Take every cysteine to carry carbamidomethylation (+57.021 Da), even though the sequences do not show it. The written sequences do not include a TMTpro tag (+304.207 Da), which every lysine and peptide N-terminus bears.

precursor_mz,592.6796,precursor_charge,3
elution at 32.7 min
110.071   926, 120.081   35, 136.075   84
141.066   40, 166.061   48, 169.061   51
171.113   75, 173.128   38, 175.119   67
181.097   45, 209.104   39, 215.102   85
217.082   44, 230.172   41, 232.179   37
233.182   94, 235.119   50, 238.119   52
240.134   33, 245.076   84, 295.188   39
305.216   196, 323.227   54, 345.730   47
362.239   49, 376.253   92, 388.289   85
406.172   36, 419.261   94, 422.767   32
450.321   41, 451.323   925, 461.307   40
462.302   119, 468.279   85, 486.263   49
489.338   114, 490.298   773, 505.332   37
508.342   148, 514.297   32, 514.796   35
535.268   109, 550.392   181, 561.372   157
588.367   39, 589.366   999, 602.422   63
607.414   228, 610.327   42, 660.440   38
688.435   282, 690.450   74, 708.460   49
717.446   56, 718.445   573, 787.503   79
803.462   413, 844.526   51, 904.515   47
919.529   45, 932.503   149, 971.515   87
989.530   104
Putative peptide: GGAVVDEGPT[Dehydrated]GVK
Posterior probability: 0.80
Other possibilities: anything else - 0.20
Precursor neutral mass: 1775.017 Da
Fragment assignments:
110.071   926 none, 120.081   35 none, 136.075   84 none
141.066   40 internal T[Dehydrated]G, 166.061   48 none, 169.061   51 none
171.113   75 internal AV, 173.128   38 none, 175.119   67 none
181.097   45 internal PT[Dehydrated], 209.104   39 none, 215.102   85 internal VD
217.082   44 internal DE-CO, 230.172   41 none, 232.179   37 none
233.182   94 none, 235.119   50 none, 238.119   52 internal GPT[Dehydrated]
240.134   33 internal T[Dehydrated]GV, 245.076   84 internal DE, 295.188   39 none
305.216   196 intact tag, 323.227   54 none, 345.730   47 y4++
362.239   49 b1, 376.253   92 none, 388.289   85 none
406.172   36 none, 419.261   94 b2, 422.767   32 y6++
450.321   41 none, 451.323   925 y1, 461.307   40 none
462.302   119 a3, 468.279   85 none, 486.263   49 none
489.338   114 none, 490.298   773 b3, 505.332   37 none
508.342   148 none, 514.297   32 none, 514.796   35 none
535.268   109 none, 550.392   181 y2, 561.372   157 a4
588.367   39 none, 589.366   999 b4, 602.422   63 none
607.414   228 y3, 610.327   42 none, 660.440   38 a5
688.435   282 b5, 690.450   74 y4, 708.460   49 none
717.446   56 none, 718.445   573 none, 787.503   79 y5
803.462   413 b6, 844.526   51 y6, 904.515   47 a7
919.529   45 none, 932.503   149 b7, 971.515   87 b8-H2O
989.530   104 b8

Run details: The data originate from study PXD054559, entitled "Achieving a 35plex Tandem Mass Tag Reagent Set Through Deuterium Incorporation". The biological material was derived from Homo sapiens. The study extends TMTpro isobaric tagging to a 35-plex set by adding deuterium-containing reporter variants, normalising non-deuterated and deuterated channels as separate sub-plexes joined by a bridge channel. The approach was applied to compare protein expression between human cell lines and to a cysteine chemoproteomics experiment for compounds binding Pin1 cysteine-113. Sample conditions: material: cells. Protein digestion was performed with trypsin. Fragmentation by HCD.